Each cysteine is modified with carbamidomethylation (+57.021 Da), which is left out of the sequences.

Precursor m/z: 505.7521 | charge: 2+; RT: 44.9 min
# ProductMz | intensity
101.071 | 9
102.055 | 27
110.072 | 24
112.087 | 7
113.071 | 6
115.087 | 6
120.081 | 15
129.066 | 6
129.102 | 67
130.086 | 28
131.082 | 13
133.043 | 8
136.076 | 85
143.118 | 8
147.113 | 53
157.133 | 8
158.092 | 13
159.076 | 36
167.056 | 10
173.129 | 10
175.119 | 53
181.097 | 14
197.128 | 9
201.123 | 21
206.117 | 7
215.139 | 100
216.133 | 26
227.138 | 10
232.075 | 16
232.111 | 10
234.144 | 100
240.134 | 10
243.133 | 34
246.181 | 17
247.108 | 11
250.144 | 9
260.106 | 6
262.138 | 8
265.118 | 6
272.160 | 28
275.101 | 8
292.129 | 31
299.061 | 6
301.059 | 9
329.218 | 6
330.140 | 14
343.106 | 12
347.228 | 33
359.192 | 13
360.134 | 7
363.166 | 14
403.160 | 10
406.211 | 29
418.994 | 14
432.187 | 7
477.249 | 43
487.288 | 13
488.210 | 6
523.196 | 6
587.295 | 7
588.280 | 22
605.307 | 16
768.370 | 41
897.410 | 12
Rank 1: LEYQACVK - very high, 99%
Share of listed intensity explained: 47% | Neutral mass: 1009.490 Da | Specificity: one end was not made by the enzyme | Residues the ladder does not order: none
Fragment annotation: 101.071 imm Q; 102.055 imm E; 129.102 y1-H2O; 130.086 y1-NH3; 133.043 imm C(cam); 136.076 imm Y; 147.113 y1; 215.139 a2; 243.133 b2; 246.181 y2; 360.134 internal QAC; 363.166 internal YQA; 406.211 y3; 477.249 y4; 523.196 internal YQAC; 588.280 y5-NH3; 605.307 y5; 768.370 y6; 897.410 y7

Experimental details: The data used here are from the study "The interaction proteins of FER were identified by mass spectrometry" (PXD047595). Sample origin: Arabidopsis thaliana. Conditions of this sample: genotype: FER-GFP transgenic; treatment: FER-GFP pull-down. Digestion of the proteins employed trypsin. The instrument was Q Exactive Plus, and the fragmentation method was HCD.